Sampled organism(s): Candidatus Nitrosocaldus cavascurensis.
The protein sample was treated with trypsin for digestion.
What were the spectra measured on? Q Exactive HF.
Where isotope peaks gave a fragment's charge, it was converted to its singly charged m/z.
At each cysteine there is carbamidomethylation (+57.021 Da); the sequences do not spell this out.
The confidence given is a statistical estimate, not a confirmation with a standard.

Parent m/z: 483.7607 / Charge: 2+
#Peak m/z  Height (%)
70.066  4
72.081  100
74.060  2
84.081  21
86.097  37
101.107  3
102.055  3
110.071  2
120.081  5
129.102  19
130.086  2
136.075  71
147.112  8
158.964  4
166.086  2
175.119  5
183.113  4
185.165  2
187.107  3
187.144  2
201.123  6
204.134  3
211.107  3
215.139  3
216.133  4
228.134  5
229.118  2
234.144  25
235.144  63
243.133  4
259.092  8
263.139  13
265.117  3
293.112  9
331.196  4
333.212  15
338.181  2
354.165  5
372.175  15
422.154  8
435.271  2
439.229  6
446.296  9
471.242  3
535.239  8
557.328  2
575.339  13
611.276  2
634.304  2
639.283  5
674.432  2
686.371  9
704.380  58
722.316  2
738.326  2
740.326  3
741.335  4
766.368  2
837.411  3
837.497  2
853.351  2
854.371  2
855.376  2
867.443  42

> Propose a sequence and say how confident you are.
- VYEELVSK, probability 0.99

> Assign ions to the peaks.
72.081 is imm(V), 84.081 is imm(K-NH3), 86.097 is imm(L/I), 101.107 is imm(K), 102.055 is imm(E), 129.102 is y1-H2O, 130.086 is y1-NH3, 136.075 is imm(Y), 147.112 is y1, 187.107 is internal-VS, 215.139 is y4-NH3²⁺, 216.133 is y2-H2O, 234.144 is y2, 235.144 is a2, 243.133 is internal-EL, 259.092 is internal-EE, 263.139 is b2, 265.117 is internal-YE-CO, 293.112 is internal-YE, 333.212 is y3, 354.165 is internal-EEL-H2O, 372.175 is internal-EEL, 422.154 is internal-YEE, 446.296 is y4, 471.242 is internal-EELV, 535.239 is internal-YEEL, 557.328 is y5-H2O, 575.339 is y5, 634.304 is b5, 686.371 is y6-H2O, 704.380 is y6, 867.443 is y7

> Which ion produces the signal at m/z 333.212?
The peak at m/z 333.212 is the ion y3, which here means the last 3 residues (VSK), charge 1+.